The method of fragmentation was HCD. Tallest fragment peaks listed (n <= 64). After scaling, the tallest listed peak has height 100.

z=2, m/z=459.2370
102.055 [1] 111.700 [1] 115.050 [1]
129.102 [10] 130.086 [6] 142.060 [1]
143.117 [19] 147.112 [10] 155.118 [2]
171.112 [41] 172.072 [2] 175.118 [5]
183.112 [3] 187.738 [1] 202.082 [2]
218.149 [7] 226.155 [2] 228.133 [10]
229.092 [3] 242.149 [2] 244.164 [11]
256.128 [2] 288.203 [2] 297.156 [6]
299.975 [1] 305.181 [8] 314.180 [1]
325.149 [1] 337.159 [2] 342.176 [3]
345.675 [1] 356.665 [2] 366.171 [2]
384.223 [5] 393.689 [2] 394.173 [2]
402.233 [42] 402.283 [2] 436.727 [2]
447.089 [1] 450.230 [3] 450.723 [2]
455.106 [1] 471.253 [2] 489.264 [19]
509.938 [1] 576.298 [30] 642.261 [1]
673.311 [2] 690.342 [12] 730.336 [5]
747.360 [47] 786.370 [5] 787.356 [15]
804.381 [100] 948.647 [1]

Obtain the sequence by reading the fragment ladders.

Precursor m/z = 459.2370, charge = 2+, neutral mass = 916.459 Da.

y ladder, read from the C-terminal end, beginning with water plus a proton (19.018):
y1 147.112: +128.094 = K
y2 218.149: +71.037 = A
y3 305.181: +87.032 = S
y4 402.233: +97.052 = P
y5 489.264: +87.031 = S
y6 576.298: +87.034 = S
y7 690.342: +114.044 = N
y8 747.360: +57.018 = G
y9 804.381: +57.021 = G
Final y -> MH+: 113.09 = L/I

b ladder as read from the N-terminus, with a proton (1.007) as the base:
b2 171.112: +170.105 = a gap that fits A + V, or G + L/I (order open)
b3 228.133: +57.021 = G
b4 342.176: +114.043 = N

The match is the peptide LGGNSSPSAK. Its calculated mass is 916.461 Da. The ladders do not distinguish L from I.

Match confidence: 99%
Marked peaks:
- y9, 804.381
- y8, 747.360
- y4, 402.233
- b2, 171.112
- y6, 576.298
- y5, 489.264
- a2, 143.117
- y9-NH3, 787.356
- y7, 690.342
- y1-H2O, 129.102
- y1, 147.112
- b3, 228.133
- y3, 305.181
- y2, 218.149
- y1-NH3, 130.086
- y9-H2O, 786.370
- y4-H2O, 384.223
- y8-NH3, 730.336
- prec-H2O++, 450.230
- int GGN, 229.092
- b4, 342.176
- y7-NH3++, 337.159
- int GN, 172.072
- int PSA, 256.128
- y7-NH3, 673.311
- y9-H2O++, 393.689
- int NS, 202.082
- y5-H2O, 471.253
- prec-NH3++, 450.723
- y7++, 345.675
- a4, 314.180
- int GG, 115.050
- b4-NH3, 325.149